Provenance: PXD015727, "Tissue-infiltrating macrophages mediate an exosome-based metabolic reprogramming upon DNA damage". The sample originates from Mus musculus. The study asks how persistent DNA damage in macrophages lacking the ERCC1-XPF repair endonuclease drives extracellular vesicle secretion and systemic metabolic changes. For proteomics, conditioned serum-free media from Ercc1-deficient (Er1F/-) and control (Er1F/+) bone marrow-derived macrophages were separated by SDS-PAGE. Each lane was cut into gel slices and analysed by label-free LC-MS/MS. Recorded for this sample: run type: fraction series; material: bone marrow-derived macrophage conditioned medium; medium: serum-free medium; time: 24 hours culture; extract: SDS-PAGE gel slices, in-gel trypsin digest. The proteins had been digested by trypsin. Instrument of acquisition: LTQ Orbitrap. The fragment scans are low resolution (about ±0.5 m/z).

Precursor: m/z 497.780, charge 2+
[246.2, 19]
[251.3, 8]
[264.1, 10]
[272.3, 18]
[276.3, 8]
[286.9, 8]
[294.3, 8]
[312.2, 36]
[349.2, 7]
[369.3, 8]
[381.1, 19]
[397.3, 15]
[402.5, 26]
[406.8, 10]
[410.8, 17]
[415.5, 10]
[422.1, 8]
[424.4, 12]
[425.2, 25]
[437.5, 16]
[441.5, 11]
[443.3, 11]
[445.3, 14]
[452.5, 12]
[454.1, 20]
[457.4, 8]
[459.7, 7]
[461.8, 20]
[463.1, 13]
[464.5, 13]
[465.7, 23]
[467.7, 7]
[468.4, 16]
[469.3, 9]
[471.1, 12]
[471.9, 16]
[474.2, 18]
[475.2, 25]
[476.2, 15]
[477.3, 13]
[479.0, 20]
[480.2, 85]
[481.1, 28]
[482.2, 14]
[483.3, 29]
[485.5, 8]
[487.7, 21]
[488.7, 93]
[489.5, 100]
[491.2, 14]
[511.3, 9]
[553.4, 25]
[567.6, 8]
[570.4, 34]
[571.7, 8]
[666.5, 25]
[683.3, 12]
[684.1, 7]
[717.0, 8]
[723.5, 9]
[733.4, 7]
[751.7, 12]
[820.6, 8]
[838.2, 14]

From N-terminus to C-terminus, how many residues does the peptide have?
Residues: 9.

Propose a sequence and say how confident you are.
SSHIAARPR [confident]

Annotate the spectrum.
272.3 = y2, 570.4 = y5, 683.3 = y6, 312.2 = b3, 425.2 = b4, 723.5 = b7, 294.3 = b3-H2O, 820.6 = y7 or b8, 488.7 = parent-H2O 2+

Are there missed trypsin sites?
None were missed.

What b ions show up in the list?
b3, b4 and b7.

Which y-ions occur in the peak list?
y2, y5 and y6.

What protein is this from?
U8 snoRNA-decapping enzyme (Nudt16, Q6P3D0), residues 97 to 105.